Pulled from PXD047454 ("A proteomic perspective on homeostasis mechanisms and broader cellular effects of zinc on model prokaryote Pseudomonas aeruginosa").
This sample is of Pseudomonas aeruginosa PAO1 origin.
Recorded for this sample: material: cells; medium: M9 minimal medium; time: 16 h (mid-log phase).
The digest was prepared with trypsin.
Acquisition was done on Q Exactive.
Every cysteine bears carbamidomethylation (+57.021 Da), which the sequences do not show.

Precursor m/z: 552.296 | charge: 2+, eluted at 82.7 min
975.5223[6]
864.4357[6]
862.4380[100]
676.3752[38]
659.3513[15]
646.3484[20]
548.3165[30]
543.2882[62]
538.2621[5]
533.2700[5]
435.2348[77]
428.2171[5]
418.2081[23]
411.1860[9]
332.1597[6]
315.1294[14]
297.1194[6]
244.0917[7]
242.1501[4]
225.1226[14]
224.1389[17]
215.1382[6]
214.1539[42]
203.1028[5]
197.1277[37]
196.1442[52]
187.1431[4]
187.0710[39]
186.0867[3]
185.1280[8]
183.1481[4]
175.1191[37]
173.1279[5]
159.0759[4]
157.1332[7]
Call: QLGEQLPYR (0.99)
Modified residues: none | Monoisotopic mass: 1102.5771 Da | Share of listed intensity explained: 76% | Backbone bonds with an ion: 6 of 8 | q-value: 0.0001 | Protein: Chaperone protein HscA homolog (hscA, Q51382) | Precursor neutral mass: 1102.577 Da | Order not fixed by the main ion series: G3-E4, P7-Y8
What each peak is: internal GE-CO 159.0759 | y1 175.1191 | internal GE 187.0710 | a2 214.1539 | b2-H2O 224.1389 | b2-NH3 225.1226 | b2 242.1501 | internal GEQ-H2O 297.1194 | internal GEQ 315.1294 | b4-NH3 411.1860 | y3-NH3 418.2081 | b4 428.2171 | y3 435.2348 | b5-H2O 538.2621 | p-H2O++ 543.2882 | y4 548.3165 | y5-NH3 659.3513 | y5 676.3752 | y7 862.4380 | y8 975.5223